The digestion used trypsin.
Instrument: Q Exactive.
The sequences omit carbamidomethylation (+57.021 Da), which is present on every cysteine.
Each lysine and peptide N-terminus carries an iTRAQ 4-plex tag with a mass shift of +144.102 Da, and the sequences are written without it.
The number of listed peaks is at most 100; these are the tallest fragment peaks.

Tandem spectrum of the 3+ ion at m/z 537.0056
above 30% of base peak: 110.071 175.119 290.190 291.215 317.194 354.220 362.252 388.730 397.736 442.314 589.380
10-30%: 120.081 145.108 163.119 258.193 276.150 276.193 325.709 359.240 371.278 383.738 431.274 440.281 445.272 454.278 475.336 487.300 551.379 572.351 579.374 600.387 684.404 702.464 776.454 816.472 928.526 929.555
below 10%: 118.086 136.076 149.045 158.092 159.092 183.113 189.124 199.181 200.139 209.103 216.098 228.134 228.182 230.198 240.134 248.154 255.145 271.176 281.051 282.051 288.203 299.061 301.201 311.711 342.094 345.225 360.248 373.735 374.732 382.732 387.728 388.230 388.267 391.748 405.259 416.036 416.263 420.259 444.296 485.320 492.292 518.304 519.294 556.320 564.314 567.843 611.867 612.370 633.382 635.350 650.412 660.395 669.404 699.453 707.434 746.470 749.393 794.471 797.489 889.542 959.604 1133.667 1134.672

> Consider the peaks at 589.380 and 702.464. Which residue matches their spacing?
Taking the difference yields 113.084, in agreement with leucine or isoleucine (L/I), residue mass 113.084.

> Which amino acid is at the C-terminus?
The residue is lysine (K).

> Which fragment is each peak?
y(1) +K at 291.215; y(2) +A at 362.252; y(3) +L at 475.336; y(4) +N at 589.380; y(5) +L at 702.464; y(8) +GSL at 959.604; b(1) +L at 258.193; b(2) +I at 371.278; b(3) +A at 442.314; b(4) +H at 579.374; b(4)++ at 290.190; b(5) +A at 650.412; b(5)++ at 325.709; b(6) +G at 707.434; b(6)++ at 354.220; b(7) +S at 794.471; b(7)++ at 397.736; b(8)++ +L at 454.278; b(10) +LN at 1134.672; b(10)++ at 567.843; y(2)-NH3 at 345.225; y(4)-NH3 at 572.351; b(7)-H2O at 776.454; b(7)-H2O++ at 388.730; b(8)-H2O at 889.542; b(8)-H2O++ at 445.272; a(1) at 230.198; a(4) at 551.379; internal LN-CO at 200.139; internal AH at 209.103; internal AGS at 216.098; internal LN at 228.134; imm H at 110.071; tag ion at 145.108

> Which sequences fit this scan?
- LIAHAGSLLNLAK | very high